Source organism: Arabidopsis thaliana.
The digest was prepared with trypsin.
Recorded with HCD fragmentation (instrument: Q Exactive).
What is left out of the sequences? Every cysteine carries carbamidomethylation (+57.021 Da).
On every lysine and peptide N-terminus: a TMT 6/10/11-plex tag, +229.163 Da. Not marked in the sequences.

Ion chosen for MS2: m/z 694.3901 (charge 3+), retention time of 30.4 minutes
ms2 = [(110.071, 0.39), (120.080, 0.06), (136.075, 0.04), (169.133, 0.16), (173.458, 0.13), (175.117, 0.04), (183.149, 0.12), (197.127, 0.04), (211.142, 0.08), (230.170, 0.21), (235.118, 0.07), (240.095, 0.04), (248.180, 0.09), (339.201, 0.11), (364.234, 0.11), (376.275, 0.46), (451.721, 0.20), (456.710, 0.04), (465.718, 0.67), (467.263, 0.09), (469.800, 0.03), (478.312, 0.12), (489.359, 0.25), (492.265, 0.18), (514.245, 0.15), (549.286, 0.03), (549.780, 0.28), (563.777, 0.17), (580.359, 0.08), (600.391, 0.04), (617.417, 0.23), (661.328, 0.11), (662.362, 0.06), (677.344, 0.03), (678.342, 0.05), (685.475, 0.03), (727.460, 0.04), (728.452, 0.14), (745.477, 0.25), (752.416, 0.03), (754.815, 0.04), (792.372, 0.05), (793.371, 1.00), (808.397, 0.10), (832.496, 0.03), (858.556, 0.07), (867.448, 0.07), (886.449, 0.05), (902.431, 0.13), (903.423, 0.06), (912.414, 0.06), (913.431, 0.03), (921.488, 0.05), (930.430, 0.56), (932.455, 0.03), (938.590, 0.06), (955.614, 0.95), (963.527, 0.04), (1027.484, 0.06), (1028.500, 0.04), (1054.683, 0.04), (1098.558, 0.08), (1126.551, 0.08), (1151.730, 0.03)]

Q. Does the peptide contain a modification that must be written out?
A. No, nothing to report.

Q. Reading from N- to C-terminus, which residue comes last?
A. Lysine [K].

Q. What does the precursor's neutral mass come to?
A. M = (m/z − 1.00728) × 3 = 2080.148 Da.

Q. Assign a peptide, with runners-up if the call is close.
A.
1) FDWDHPVPLQQIK: very high, 99%

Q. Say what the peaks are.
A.
m/z 793.37: b4
m/z 955.61: y6
m/z 465.72: b5^2
m/z 930.43: b5
m/z 376.28: y1
m/z 110.07: immonium H
m/z 489.36: y2
m/z 745.48: y4
m/z 617.42: y3
m/z 230.17: whole tag
m/z 492.27: b2
m/z 563.78: b7^2
m/z 169.13: int. PV-28
m/z 514.25: b6^2
m/z 728.45: y4-17
m/z 902.43: a5
m/z 183.15: int. PL-28
m/z 478.31: y6^2
m/z 339.20: int. PLQ
m/z 467.26: int. PLQQ
m/z 1126.55: b7
m/z 1098.56: a7
m/z 211.14: int. PL
m/z 858.56: y5
m/z 235.12: int. HP
m/z 938.59: y6-17
m/z 912.41: b5-18
m/z 120.08: immonium F
m/z 1027.48: b6
m/z 678.34: b3
m/z 600.39: y3-17
m/z 197.13: int. PV
m/z 1054.68: y7
m/z 456.71: b5-18^2
m/z 469.80: y6-17^2
m/z 1151.73: y8

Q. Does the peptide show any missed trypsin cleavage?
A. Zero missed sites.

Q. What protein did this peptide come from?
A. UDP-glucose 6-dehydrogenase 1 (UGD1, Q9FZE1), residues 381 to 393.

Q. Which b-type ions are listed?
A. b2, b3, b4, b5, b6 and b7.

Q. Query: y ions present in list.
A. y1, y2, y3, y4, y5, y6, y7 and y8.